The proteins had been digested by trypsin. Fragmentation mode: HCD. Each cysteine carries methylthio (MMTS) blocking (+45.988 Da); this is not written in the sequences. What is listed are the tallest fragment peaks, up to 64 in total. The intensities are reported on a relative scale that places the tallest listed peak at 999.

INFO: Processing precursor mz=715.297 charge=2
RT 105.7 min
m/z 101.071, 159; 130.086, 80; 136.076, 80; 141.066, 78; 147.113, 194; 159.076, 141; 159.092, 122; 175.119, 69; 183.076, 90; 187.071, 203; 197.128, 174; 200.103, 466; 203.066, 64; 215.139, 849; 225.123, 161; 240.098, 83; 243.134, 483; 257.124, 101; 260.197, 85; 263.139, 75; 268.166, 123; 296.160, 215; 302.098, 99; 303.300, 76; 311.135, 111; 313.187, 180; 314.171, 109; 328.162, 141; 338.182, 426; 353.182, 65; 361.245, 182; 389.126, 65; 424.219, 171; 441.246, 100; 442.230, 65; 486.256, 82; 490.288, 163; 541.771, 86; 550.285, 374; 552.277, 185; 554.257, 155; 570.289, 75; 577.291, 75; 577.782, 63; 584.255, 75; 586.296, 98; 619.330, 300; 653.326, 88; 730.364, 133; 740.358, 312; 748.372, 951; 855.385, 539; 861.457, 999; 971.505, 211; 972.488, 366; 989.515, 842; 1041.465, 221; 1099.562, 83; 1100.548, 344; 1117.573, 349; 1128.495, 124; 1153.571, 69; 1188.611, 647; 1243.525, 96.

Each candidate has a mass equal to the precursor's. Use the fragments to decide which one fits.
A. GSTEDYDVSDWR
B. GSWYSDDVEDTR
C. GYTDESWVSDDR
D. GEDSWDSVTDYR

The answer is D.

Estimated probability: 99%
Peak identities:
136.08 immonium Y
159.08 a2
159.09 immonium W
175.12 y1
187.07 b2
302.10 b3
338.18 y2
389.13 b4
554.26 y4
653.33 y5
740.36 y6
855.39 y7
1041.47 y8
1128.50 y9
1243.53 y10
Probably co-isolated: ELAQQIEEETIK, 2+, precursor 715.87. Ions: y1 147.11, b2 243.13, y2 260.20, b3 314.17, y3 361.25, b4 442.23, y4 490.29, b5 570.29, y5 619.33, y6 748.37, y7 861.46, y8 989.52, y9 1117.57, y10 1188.61